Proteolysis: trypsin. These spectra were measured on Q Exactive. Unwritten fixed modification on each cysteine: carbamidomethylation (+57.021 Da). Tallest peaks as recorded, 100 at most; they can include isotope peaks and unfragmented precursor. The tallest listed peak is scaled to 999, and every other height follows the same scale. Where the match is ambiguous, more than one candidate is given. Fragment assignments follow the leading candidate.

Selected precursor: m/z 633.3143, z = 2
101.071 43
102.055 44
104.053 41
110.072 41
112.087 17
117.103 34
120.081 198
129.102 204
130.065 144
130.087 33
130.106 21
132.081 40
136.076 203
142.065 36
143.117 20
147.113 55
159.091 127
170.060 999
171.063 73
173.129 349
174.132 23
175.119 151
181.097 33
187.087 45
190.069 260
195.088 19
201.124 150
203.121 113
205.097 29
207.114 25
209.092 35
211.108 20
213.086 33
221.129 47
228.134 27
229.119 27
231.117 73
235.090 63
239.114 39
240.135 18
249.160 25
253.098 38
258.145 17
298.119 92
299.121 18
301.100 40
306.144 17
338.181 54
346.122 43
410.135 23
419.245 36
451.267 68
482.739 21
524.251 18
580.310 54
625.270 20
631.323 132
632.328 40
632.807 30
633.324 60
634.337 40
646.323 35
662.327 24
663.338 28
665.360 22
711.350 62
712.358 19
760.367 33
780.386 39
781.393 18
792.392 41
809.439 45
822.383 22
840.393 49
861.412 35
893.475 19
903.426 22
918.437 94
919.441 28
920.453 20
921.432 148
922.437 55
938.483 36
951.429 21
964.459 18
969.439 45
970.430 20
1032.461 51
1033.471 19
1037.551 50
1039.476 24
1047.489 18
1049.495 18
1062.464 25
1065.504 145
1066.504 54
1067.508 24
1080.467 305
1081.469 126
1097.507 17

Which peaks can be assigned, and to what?
102.06 immonium E, 104.05 immonium M, 112.09 immonium R-NH3, 120.08 immonium F, 173.13 a2, 174.13 a2+i, 175.12 y1, 201.12 b2, 306.14 int(FGT), 419.25 y3, 524.25 y9-H2O^2, 631.32 y5, 632.33 y5+i, 760.37 y6, 861.41 y7, 918.44 y8, 919.44 y8+i, 1047.49 y9-H2O, 1065.50 y9, 1066.50 y9+i, 1067.51 y9+2i

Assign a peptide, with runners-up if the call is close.
TVFGTEPDMIR
Probability correct: 0.99

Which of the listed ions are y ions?
y1, y3, y5, y6, y7, y8 and y9.